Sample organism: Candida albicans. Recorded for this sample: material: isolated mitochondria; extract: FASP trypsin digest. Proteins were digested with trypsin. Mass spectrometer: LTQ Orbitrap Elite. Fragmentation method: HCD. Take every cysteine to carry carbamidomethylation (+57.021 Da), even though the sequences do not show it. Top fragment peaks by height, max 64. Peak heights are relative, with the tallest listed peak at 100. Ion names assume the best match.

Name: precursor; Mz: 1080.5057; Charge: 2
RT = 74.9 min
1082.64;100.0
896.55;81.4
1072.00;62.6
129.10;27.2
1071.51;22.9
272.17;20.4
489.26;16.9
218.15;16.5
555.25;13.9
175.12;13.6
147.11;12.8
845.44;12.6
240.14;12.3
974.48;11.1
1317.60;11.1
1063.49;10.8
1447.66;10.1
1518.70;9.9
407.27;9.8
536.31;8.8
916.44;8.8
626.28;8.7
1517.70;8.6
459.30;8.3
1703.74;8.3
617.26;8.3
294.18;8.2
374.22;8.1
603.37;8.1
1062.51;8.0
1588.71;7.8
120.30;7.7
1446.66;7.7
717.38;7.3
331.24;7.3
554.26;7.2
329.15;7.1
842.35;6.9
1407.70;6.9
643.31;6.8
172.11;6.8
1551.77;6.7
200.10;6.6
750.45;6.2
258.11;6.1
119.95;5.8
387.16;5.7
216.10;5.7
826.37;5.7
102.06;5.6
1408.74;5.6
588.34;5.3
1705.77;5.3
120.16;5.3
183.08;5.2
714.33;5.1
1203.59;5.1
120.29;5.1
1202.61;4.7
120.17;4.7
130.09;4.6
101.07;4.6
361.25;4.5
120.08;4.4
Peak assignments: 101.07 is a1+ | 102.06 is immonium E | 129.10 is y1-H2O+ | 130.09 is y1-NH3+ | 147.11 is y1+ | 172.11 is a2+ | 183.08 is b2-NH3+ | 200.10 is b2+ | 218.15 is y2+ | 258.11 is int. EQ | 329.15 is b3+ | 331.24 is y3+ | 387.16 is int. EEQ | 459.30 is y4+ | 554.26 is b5-H2O+ | 555.25 is b5-NH3+ | 588.34 is y5+ | 626.28 is b6-NH3+ | 643.31 is b6+ | 714.33 is b7+ | 717.38 is y6+ | 826.37 is b8-NH3+ | 842.35 is b16-H2O++ | 845.44 is y8+ | 916.44 is y17++ | 974.48 is y9+ | 1071.51 is parent-H2O++ | 1072.00 is parent-NH3++ | 1202.61 is y11+ | 1317.60 is y12+ | 1446.66 is y13+ | 1447.66 is y13+ M+1 | 1517.70 is y14+ | 1518.70 is y14+ M+1 | 1588.71 is y15+ | 1703.74 is y16+
Best candidate: QAEKDAAEDEVEGAEEQIAK
Certainty: almost certain, 99%
Modifications: none
Chemical formula: C88H142N24O39
Calculated mass: 2158.9866 Da
Error: +4.7 ppm
Organism: Candida albicans
Neutral mass: 2158.997 Da
Order not fixed by the main ion series: Q1-A2, E10-V11, G13-A14